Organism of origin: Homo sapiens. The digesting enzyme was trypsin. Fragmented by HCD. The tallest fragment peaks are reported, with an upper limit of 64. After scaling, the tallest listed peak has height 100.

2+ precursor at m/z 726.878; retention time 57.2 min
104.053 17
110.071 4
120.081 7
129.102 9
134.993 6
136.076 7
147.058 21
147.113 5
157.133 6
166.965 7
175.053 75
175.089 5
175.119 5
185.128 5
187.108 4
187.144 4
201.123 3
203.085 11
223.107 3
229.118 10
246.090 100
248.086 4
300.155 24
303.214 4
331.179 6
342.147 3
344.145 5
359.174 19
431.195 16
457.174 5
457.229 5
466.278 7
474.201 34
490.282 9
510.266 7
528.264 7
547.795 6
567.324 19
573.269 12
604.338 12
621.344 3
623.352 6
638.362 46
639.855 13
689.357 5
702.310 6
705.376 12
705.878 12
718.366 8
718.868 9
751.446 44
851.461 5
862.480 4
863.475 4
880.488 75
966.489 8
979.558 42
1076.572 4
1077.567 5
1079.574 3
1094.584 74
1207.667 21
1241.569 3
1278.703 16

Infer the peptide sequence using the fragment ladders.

The precursor m/z of 726.878 at charge 2+ translates to a neutral mass of 1451.741 Da.

y ladder from the C-terminus, baseline water + proton = 19.018:
y1 147.113: +128.095 = K
y2 303.214: +156.101 = R
y3 466.278: +163.064 = Y
y4 567.324: +101.046 = T
y5 638.362: +71.038 = A
y6 751.446: +113.084 = L/I
y7 880.488: +129.042 = E
y8 979.558: +99.070 = V
y9 1094.584: +115.026 = D
y10 1207.667: +113.083 = L/I
y11 1278.703: +71.036 = A
Final y -> MH+: 174.05 = a gap consistent with S + S

We read the b series from the N-terminus, starting from a proton (1.007):
b ion 175.053: +174.046 = a gap consistent with S + S
b ion 246.090: +71.037 = A
b ion 359.174: +113.084 = L/I
b ion 474.201: +115.027 = D
b ion 573.269: +99.068 = V
b ion 702.310: +129.041 = E

Partial sequence: {174.046}ALDVELATYRK. L is written for L/I.

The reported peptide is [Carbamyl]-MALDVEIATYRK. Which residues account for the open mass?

[Carbamyl]-M accounts for the 174.046 gap (calc. 174.046).
Whole peptide: calculated 1451.744 Da, measured 1451.741.

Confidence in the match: 99%
Fragment assignments:
immonium M: 104.05
y1-H2O: 129.10
immonium Y: 136.08
a1: 147.06
y1: 147.11
int(AL-CO): 157.13
b1: 175.05
int(AL): 185.13
int(LD-CO): 201.12
int(LD): 229.12
b2: 246.09
int(ALD): 300.16
y2: 303.21
a3: 331.18
int(DVE): 344.15
b3: 359.17
int(LDVE): 457.23
y3: 466.28
b4: 474.20
y8++: 490.28
y9++: 547.80
y4: 567.32
b5: 573.27
y10++: 604.34
y5: 638.36
y11++: 639.86
b6: 702.31
precursor-NH3++: 718.37
precursor-NH3++ iso1: 718.87
y6: 751.45
y7-H2O: 862.48
y7: 880.49
y8: 979.56
y9-H2O: 1076.57
y9-NH3: 1077.57
y9: 1094.58
y10: 1207.67
y11: 1278.70